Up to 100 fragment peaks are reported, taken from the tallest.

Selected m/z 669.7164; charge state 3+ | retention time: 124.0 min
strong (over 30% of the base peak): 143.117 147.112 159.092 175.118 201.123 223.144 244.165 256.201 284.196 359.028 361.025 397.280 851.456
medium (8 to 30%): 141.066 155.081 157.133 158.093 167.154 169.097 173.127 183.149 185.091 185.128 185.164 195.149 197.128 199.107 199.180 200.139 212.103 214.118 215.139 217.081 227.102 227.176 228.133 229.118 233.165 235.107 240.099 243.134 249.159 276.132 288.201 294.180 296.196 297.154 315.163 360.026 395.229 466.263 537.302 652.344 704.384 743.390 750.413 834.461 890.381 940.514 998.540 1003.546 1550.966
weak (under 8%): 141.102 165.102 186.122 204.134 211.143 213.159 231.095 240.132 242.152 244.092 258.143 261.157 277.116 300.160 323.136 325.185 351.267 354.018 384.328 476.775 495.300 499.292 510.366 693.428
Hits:
* [+57.0215]-ILIIGGSIANFTNVAATFK, probability 75%
* anything else, probability 25%
Ions assigned: 143.117: a1+; 147.112: y1+; 228.133: int IGG; 240.132: int GSI-H2O; 256.201: a2+; 258.143: int GSI; 284.196: b2+; 294.180: y2+; 297.154: int TNV-H2O; 315.163: int TNV; 395.229: y3+; 397.280: b3+; 466.263: y4+; 510.366: b4+; 537.302: y5+; 693.428: b7-H2O+; 750.413: y7+; 851.456: y8+

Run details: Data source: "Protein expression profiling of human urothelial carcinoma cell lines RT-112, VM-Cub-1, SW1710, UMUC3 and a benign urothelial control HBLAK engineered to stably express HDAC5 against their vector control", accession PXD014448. organism=Homo sapiens. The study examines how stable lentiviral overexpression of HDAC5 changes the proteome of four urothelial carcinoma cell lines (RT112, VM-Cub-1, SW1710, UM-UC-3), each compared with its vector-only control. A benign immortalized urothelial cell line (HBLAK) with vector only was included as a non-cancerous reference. Conditions of this sample: strain: UM-UC-3; material: cultured cells; genotype: HDAC5 overexpression (lentiviral); health: urothelial carcinoma; medium: DMEM GlutaMAX with 10% fetal calf serum. Enzyme: trypsin. Fragment spectra were generated by HCD and measured on Q Exactive.